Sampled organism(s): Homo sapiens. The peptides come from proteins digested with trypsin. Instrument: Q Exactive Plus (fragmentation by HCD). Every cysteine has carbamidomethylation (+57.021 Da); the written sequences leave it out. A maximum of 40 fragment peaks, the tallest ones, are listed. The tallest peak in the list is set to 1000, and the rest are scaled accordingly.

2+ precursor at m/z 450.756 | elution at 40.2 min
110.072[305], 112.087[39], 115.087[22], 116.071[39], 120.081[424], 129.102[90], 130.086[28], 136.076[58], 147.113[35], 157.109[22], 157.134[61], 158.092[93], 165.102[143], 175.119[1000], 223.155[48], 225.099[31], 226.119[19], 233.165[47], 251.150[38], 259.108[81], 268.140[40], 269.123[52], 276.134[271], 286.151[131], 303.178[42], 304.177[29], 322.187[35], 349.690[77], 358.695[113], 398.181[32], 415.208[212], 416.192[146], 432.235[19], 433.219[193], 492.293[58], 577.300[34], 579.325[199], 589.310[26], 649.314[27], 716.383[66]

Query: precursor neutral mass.
M = (m/z − 1.00728) × 2 = 899.497 Da.

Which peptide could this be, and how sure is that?
ALHSFGIR - almost certain

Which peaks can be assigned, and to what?
immonium H: 110.072
immonium R-NH3: 112.087
immonium F: 120.081
y1-H2O+: 157.109
a2+: 157.134
y1-NH3+: 158.092
y1+: 175.119
LH-CO internal: 223.155
HS internal: 225.099
LH internal: 251.150
b3-H2O+: 304.177
b3+: 322.187
y6-H2O++: 349.690
y6++: 358.695
y4+: 492.293
y5+: 579.325
y6+: 716.383

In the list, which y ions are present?
y1, y4, y5 and y6.

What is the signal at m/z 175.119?
You are looking at y1+ at m/z 175.119, which corresponds to the last residue (R), charge 1+.

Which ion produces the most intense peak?
m/z 175.119 is labelled y1+, which refers to the last residue (R), charge 1+.